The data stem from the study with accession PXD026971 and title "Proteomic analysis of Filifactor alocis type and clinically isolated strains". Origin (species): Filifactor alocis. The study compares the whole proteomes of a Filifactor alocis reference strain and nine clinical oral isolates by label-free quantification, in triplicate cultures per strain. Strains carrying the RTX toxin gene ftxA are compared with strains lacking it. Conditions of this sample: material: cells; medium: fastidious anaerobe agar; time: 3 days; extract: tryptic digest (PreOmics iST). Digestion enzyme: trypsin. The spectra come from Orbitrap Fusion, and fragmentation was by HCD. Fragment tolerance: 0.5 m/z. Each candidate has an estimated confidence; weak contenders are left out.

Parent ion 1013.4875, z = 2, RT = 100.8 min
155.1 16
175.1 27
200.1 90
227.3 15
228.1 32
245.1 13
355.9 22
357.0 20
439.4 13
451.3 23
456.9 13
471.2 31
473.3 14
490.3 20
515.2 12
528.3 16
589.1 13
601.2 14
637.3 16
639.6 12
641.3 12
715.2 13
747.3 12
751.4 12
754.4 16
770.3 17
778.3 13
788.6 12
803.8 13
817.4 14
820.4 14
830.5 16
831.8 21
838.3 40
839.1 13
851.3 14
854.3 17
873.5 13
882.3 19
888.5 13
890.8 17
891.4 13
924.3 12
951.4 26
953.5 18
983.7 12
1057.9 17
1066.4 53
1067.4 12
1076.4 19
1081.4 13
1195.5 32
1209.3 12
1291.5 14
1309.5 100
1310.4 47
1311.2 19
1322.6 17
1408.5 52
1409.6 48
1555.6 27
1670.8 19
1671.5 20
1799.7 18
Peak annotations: [(1309.5, "y10"), (200.1, "a2"), (1066.4, "y8"), (1408.5, "y11"), (1409.6, "y11 isotope"), (1310.4, "y10 isotope"), (838.3, "y6"), (228.1, "b2"), (1195.5, "y9"), (471.2, "b4"), (1555.6, "y12"), (175.1, "y1"), (951.4, "y7"), (451.3, "y3"), (355.9, "b3"), (1670.8, "y13"), (637.3, "y4"), (601.2, "b5-NH3"), (820.4, "y6-H2O"), (1291.5, "y10-H2O"), (839.1, "y6 isotope"), (778.3, "y12++"), (1067.4, "y8 isotope"), (751.4, "y5")]
Peptide: NIQDFVNEDLSNWYIR 0.99
Modified residues: none; Theoretical neutral mass: 2024.9592 Da; Share of listed intensity explained: 56%; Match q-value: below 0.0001; Protein: Isoleucine--tRNA ligase (ileS, D6GTD4); Protein's organism: Filifactor alocis